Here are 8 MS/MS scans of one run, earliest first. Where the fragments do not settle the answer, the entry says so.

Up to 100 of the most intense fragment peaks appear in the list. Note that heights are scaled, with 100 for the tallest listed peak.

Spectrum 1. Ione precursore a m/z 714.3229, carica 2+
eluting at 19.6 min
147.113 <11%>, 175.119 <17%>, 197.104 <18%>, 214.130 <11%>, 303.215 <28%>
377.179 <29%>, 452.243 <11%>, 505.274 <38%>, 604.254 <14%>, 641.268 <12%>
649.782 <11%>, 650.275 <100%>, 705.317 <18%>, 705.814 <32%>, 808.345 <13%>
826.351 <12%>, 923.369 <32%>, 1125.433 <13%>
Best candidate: GRC(+57.02)TEGFN(+0.98)SDRK
Conf.: very high
Mods: carbamidomethylation on C3 and deamidation on N8; Calculated mass: 1426.6259 Da; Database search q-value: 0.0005
Explained peaks: y1 at 147.113; b2-NH3 at 197.104; b2 at 214.130; y2 at 303.215; y4 at 505.274; b5 at 604.254; b11²⁺ at 641.268; precursor-H2O²⁺ at 705.317; precursor-NH3²⁺ at 705.814; b7 at 808.345; b8 at 923.369; b10 at 1125.433

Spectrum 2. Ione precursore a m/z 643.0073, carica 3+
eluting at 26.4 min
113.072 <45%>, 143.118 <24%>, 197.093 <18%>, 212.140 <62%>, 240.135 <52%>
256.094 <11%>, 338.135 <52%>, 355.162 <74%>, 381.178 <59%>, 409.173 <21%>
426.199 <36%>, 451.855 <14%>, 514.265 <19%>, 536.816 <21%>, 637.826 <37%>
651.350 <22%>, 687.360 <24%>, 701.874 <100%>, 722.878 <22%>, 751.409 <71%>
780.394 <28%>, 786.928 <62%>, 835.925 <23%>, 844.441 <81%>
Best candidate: (+26.02)-VNDAVTNDRVQTTRPSK
Conf.: very low
Explained peaks: a2 at 212.140; b2 at 240.135; b3-NH3 at 338.135; b3 at 355.162; b4-NH3 at 409.173; b4 at 426.199; y9²⁺ at 536.816; y11²⁺ at 651.350; y12²⁺ at 701.874; y13²⁺ at 751.409; y14²⁺ at 786.928; y15-NH3²⁺ at 835.925; y15²⁺ at 844.441

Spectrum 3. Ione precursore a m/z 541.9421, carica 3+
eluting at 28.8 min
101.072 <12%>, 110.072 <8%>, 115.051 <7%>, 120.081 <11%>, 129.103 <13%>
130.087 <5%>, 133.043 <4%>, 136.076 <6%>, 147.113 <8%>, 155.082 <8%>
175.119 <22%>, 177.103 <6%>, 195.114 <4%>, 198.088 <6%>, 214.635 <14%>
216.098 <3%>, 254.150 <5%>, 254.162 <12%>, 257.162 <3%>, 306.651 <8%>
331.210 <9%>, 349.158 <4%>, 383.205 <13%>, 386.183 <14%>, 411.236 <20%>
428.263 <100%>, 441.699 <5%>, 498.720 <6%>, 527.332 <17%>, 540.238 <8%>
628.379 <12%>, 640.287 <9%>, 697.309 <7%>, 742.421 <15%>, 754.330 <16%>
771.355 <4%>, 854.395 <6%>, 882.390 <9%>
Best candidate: PREPC(+57.02)GGQNTVPGVR
Conf.: very high
Mods: carbamidomethylation on C5; Calculated mass: 1622.7947 Da; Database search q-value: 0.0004
Explained peaks: imm(Q) at 101.072; internal-GG at 115.051; imm(C(cam)) at 133.043; internal-PG at 155.082; y1 at 175.119; internal-NT-H2O at 198.088; y4²⁺ at 214.635; internal-NT at 216.098; internal-VPG at 254.150; b2 at 254.162; y2-NH3 at 257.162; y3 at 331.210; b6²⁺ at 349.158; b3 at 383.205; y4-NH3 at 411.236; y4 at 428.263; b8²⁺ at 441.699; b9²⁺ at 498.720; y5 at 527.332; b10-H2O²⁺ at 540.238; y6 at 628.379; b5 at 640.287; b6 at 697.309; y7 at 742.421; b7 at 754.330; a8 at 854.395; b8 at 882.390

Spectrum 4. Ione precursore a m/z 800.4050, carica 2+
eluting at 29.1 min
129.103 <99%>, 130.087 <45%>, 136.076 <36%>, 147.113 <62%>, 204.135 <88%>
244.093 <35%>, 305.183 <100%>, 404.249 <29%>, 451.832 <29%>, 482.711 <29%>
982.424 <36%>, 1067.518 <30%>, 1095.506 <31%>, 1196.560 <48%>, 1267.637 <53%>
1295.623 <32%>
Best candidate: (+57.02)-GESYRGTSSITVTGK
Conf.: moderate
Explained peaks: y1-H2O at 129.103; y1-NH3 at 130.087; imm(Y) at 136.076; y1 at 147.113; y2 at 204.135; b2 at 244.093; y3 at 305.183; y4 at 404.249; b9-H2O²⁺ at 482.711; b9 at 982.424; a10 at 1067.518; b10 at 1095.506; b11 at 1196.560; a12 at 1267.637; b12 at 1295.623

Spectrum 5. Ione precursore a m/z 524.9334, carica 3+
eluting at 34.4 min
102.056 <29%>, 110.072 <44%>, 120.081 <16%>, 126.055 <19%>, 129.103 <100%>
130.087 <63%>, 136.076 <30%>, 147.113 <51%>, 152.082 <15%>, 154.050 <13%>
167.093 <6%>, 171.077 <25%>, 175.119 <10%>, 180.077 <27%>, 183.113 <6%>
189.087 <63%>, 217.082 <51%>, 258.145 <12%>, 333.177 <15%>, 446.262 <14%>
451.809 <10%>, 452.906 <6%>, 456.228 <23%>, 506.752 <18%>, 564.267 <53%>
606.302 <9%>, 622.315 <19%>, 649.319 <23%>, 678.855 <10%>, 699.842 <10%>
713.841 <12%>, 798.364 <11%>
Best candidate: SEIAH(+57.02)RFNDLGEK
Conf.: moderate
Explained peaks: imm(E) at 102.056; imm(H) at 110.072; imm(F) at 120.081; y1-H2O at 129.103; y1-NH3 at 130.087; y1 at 147.113; y3²⁺ at 167.093; a2 at 189.087; b2 at 217.082; y2-H2O at 258.145; y3 at 333.177; y4 at 446.262; y11³⁺ at 452.906; b8²⁺ at 506.752; b9²⁺ at 564.267; y10²⁺ at 622.315; b11²⁺ at 649.319; y11²⁺ at 678.855; b12²⁺ at 713.841

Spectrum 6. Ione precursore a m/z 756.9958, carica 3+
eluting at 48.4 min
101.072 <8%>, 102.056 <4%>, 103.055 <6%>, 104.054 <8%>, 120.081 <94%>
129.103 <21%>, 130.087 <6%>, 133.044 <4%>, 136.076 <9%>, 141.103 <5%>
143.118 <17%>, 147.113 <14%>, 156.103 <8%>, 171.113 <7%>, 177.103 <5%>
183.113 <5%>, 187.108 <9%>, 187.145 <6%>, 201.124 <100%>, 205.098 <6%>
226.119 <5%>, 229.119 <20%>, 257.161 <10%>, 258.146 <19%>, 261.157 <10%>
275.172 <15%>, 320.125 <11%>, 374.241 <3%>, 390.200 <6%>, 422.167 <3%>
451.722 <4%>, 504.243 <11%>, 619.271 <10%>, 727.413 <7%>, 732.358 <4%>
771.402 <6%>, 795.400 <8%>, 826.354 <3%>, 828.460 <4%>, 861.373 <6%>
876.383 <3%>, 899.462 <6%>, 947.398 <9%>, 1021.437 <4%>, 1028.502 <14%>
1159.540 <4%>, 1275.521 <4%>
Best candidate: DIFGDAC(+57.02)DNC(+57.02)RNVLN(+0.98)NDQK
Conf.: high
Runners-up: DIFGDAC(+57.02)DNC(+57.02)RNVLNN(+0.98)DQK (very low)
Mods: carbamidomethylation on C7, carbamidomethylation on C10 and deamidation on N15; Calculated mass: 2267.9535 Da; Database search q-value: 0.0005
Explained peaks for the leading candidate: imm(Q) at 101.072; imm(F) at 120.081; y1-H2O at 129.103; y1-NH3 at 130.087; imm(C(cam)) at 133.044; y1 at 147.113; internal-FG-CO at 177.103; a2 at 201.124; internal-FG at 205.098; b2 at 229.119; y2-H2O at 257.161; y2-NH3 at 258.146; y2 at 275.172; internal-FGD at 320.125; y3 at 390.200; y4 at 504.243; b6 at 619.271; y6 at 732.358; y14²⁺ at 861.373; y16²⁺ at 947.398

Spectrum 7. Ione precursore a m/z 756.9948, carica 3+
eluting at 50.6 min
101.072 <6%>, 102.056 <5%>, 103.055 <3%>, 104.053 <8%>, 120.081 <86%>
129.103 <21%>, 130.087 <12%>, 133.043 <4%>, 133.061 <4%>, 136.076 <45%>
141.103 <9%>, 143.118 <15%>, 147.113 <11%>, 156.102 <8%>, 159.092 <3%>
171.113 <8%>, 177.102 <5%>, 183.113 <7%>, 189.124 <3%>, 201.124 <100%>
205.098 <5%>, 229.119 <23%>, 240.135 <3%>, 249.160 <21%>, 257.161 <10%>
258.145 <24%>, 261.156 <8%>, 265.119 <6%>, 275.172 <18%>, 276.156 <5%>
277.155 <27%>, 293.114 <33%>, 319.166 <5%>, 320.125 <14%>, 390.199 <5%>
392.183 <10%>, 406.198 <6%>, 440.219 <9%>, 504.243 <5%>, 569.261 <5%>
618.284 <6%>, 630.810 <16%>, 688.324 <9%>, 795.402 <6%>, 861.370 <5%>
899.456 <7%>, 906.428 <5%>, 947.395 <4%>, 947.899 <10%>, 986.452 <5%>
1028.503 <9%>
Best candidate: DIFGDAC(+57.02)DN(+0.98)C(+57.02)RNVLNNDQK
Conf.: high
Runners-up: DIFGDAC(+57.02)DNC(+57.02)RN(+0.98)VLNNDQK (very low)
Mods: carbamidomethylation on C7, deamidation on N9 and carbamidomethylation on C10; Calculated mass: 2267.9535 Da; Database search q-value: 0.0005
Explained peaks for the leading candidate: imm(Q) at 101.072; imm(F) at 120.081; y1-H2O at 129.103; y1-NH3 at 130.087; imm(C(cam)) at 133.043; y1 at 147.113; internal-FG-CO at 177.102; a2 at 201.124; internal-FG at 205.098; b2 at 229.119; y2-H2O at 257.161; y2-NH3 at 258.145; y2 at 275.172; internal-FGD at 320.125; y3 at 390.199; y4 at 504.243; y5 at 618.284; y10²⁺ at 630.810; y11²⁺ at 688.324; y14²⁺ at 861.370; y16²⁺ at 947.395

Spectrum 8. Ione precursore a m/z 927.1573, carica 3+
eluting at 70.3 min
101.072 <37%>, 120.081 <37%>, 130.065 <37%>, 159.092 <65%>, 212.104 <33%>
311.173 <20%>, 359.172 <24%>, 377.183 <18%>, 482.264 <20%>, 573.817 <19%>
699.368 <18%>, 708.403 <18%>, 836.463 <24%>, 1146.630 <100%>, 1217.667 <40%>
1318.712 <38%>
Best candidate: FTQVTPTSLTAQWTAPNVQLTGYRV
Conf.: high
Mods: none; Calculated mass: 2778.4341 Da; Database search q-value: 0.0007
Explained peaks: imm(Q) at 101.072; imm(F) at 120.081; imm(W) at 159.092; internal-PN at 212.104; internal-PNV at 311.173; b3-H2O at 359.172; b3 at 377.183; y10²⁺ at 573.817; y6 at 708.403; y7 at 836.463; y10 at 1146.630; y11 at 1217.667; y12 at 1318.712

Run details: The biological material was derived from Equus caballus. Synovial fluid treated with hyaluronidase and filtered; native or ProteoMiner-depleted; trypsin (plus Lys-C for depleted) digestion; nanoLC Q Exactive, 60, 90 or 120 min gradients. Sample conditions: material: synovial fluid; extract: ProteoMiner depleted. The protein sample was treated with trypsin for digestion. Note that the instrument was Q Exactive.